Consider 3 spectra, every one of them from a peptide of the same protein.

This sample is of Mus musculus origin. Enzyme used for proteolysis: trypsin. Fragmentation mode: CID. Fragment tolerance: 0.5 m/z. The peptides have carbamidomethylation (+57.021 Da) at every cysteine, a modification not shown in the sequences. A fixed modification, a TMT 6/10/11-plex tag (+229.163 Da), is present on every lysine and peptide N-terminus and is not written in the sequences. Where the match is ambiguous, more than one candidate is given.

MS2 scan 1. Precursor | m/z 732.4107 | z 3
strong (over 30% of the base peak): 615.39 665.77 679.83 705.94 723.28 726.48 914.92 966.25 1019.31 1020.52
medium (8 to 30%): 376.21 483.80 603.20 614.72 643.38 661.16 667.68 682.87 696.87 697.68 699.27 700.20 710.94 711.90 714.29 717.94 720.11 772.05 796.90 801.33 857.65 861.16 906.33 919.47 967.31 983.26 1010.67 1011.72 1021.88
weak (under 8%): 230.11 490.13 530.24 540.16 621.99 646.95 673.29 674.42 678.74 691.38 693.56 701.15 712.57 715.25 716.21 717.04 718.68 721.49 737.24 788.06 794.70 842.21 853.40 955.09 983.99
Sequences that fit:
1) HNLEQDLVREELNK (firm, 99%)
Identified fragments: y1 (376.21), b6++ (483.80), y2 (490.13), b7++ (540.16), y3 (603.20), y8++ (615.39), b9++ (667.68), y4-H2O (714.29), b4 (723.28), precursor-H2O+++ (726.48), b11++ (796.90), y11++ (801.33), b12++ (853.40), y12++ (857.65), y5 (861.16), y13++ (914.92), b6 (966.25), b6 isotope (967.31)

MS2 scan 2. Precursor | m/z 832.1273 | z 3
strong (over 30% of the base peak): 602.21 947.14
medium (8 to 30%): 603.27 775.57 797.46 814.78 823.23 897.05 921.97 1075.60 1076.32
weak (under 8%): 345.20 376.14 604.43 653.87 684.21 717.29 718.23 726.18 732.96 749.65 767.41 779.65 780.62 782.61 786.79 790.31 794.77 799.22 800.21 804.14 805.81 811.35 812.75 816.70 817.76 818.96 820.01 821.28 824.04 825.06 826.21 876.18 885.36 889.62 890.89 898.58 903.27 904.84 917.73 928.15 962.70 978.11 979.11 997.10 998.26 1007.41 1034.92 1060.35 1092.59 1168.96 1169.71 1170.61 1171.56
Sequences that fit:
1) DPEIAELFFKEDPEK (firm, 99%)
Identified fragments: b1 (345.20), y1 (376.14), y3 (602.21), y3 isotope (603.27), b4 (684.21), y4 (717.29), b10++ (825.06), y11-H2O++ (897.05), b12++ (947.14), y14++ (1075.60)

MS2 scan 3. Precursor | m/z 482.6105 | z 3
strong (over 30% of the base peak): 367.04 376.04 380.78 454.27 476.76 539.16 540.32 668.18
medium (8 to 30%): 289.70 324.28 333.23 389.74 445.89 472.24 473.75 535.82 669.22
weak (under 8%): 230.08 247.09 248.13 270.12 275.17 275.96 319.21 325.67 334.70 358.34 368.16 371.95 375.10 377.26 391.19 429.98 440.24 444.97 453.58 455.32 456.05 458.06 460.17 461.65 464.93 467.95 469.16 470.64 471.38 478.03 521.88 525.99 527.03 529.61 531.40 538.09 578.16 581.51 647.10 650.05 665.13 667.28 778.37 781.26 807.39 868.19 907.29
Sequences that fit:
1) HPNSIEYK (firm, 99%)
Identified fragments: b3++ (289.70), b4-H2O++ (324.28), b4++ (333.23), b1 (367.04), b1 isotope (368.16), y1 (376.04), b5-H2O++ (380.78), b5++ (389.74), y4++ (391.19), b6++ (454.27), precursor-H2O+++ (476.76), b7++ (535.82), y2 (539.16), y7++ (540.32), b3 (578.16), b4 (665.13), y3 (668.18), y3 isotope (669.22), b5 (778.37), y4 (781.26), b6 (907.29)

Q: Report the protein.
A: Serine/threonine-protein kinase TAO1 (Taok1, Q5F2E8).

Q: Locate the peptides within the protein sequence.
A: DPEIAELFFKEDPEK (12-26), HPNSIEYK (85-92), HNLEQDLVREELNK (627-640).

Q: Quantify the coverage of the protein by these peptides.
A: The coverage comes to 37 of 1001 residues, or 4%.